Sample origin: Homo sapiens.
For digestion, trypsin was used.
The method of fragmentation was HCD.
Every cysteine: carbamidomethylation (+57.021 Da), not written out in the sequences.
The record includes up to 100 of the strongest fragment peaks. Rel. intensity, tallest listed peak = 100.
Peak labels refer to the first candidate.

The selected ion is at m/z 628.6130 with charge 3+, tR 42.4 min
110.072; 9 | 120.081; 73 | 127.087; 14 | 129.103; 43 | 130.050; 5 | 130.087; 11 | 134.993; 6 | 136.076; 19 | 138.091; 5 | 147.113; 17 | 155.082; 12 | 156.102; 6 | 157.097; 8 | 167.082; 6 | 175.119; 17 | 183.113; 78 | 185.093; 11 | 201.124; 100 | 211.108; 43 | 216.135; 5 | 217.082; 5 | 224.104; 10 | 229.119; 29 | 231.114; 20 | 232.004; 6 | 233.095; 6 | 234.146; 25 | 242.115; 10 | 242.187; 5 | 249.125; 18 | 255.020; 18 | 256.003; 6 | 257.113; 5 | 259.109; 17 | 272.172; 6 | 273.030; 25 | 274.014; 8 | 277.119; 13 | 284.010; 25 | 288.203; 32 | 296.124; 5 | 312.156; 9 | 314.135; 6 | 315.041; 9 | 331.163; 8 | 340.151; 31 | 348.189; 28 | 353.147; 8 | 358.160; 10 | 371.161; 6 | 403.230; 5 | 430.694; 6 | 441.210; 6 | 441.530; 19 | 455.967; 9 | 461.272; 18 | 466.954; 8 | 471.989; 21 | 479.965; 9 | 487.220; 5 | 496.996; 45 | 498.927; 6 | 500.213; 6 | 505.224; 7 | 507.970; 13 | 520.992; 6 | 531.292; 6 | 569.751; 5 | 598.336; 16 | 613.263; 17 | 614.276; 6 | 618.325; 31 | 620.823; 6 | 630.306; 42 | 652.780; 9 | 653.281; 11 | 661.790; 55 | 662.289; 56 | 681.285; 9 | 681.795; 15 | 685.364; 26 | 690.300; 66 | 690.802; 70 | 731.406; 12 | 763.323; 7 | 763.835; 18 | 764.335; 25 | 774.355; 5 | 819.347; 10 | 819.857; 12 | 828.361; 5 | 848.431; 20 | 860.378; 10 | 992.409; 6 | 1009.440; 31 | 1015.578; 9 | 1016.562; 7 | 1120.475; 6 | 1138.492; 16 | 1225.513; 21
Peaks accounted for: a2 = 201.12, immonium F = 120.08, y12++ isotope = 690.80, y12++ = 690.30, y11++ isotope = 662.29, y11++ = 661.79, y1-H2O = 129.10, b2-H2O = 211.11, b3-H2O = 340.15, y8 = 1009.44, b2 = 229.12, y2 = 234.15, y13++ isotope = 764.34, y10 = 1225.51, immonium Y = 136.08, y13++ = 763.84, internal EF-CO = 249.13, internal EF-H2O = 259.11, y1 = 147.11, y10++ = 613.26, y9 = 1138.49, y12-NH3++ = 681.80, internal GP-CO = 127.09, internal EF = 277.12, internal GP = 155.08, y1-NH3 = 130.09, y11-NH3++ = 653.28, internal PS = 185.09, internal GPS-H2O = 224.10, b3 = 358.16, y14-H2O++ = 819.35, internal GPS = 242.12, y11-H2O++ = 652.78, y12-H2O++ = 681.29, immonium H = 110.07, y3-H2O = 331.16, internal PS-CO = 157.10, b4 = 505.22, y8-NH3 = 992.41, internal PSE = 314.14, y9-H2O = 1120.48, internal PS-H2O = 167.08, b4-H2O = 487.22, y14++ = 828.36, internal SE = 217.08, y2-H2O = 216.14, y9++ = 569.75, internal PSE-H2O = 296.12
Possible peptides: {"EVEFGPSECYSHLN[Deamidated]SK": "99%"}
PTMs: deamidation on N14
Monoisotopic mass: 1882.8043 Da
Mass error: +6.8 ppm
Cleavages seen: 9 of 15
Protein: Disintegrin and metalloproteinase domain-containing protein 2 (ADAM2, Q99965)
Species: Homo sapiens
Observed mass: 1882.817 Da
Order not fixed by the main ion series: E1-V2, C9-N14